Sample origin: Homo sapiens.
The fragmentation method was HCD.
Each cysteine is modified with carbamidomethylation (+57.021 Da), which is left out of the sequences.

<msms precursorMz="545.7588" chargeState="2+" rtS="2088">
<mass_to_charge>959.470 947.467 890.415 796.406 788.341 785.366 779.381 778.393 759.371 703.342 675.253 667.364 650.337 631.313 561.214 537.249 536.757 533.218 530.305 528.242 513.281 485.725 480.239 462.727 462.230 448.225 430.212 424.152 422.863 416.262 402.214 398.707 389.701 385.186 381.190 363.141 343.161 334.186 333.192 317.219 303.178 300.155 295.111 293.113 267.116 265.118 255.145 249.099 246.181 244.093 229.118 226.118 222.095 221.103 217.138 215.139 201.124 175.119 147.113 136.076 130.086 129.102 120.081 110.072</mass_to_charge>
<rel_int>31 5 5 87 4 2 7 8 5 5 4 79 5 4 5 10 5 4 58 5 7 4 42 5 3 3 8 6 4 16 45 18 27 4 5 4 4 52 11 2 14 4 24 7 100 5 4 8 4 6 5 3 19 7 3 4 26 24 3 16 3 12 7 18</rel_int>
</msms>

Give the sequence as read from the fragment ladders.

Precursor at m/z 545.7588 and 2+, hence neutral mass 1089.503 Da.

y ladder (C-terminus first), start = water + proton (19.018):
y1 175.119: +156.101 = R
y2 303.178: +128.059 = Q
y3 416.262: +113.084 = L/I
y4 530.305: +114.043 = N
y5 667.364: +137.059 = H
y6 796.406: +129.042 = E
y7 959.470: +163.064 = Y
Last y -> MH+ (whole peptide): 131.04 = M

The b-ion series, read from the N-terminus, with a start of 1.007 (one proton):
b2 295.111: +294.104 = a gap consistent with F + M(+15.99), or M + Y
b3 424.152: +129.041 = E
b4 561.214: +137.062 = H
b5 675.253: +114.039 = N
b6 788.341: +113.088 = L/I
From the end of the b ladder to the whole peptide (MH+, less water): 284.16 = a gap consistent with Q + R

The match is MYEHNLQR (calculated mass 1089.503 Da). Caveat: nothing in these steps tells L from I.

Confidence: 0.99
Peak identities: 175.119: y1+, 303.178: y2+, 416.262: y3+, 530.305: y4+, 667.364: y5+, 334.186: y5++, 796.406: y6+, 398.707: y6++, 959.470: y7+, 480.239: y7++, 295.111: b2+, 424.152: b3+, 561.214: b4+, 675.253: b5+, 788.341: b6+, 513.281: y4-NH3+, 650.337: y5-NH3+, 778.393: y6-H2O+, 779.381: y6-NH3+, 389.701: y6-H2O++, 267.116: a2+, 533.218: a4+, 536.757: precursor-H2O++, 537.249: precursor-NH3++, 265.118: internal YE-CO, 293.113: internal YE, 110.072: imm(H), 136.076: imm(Y)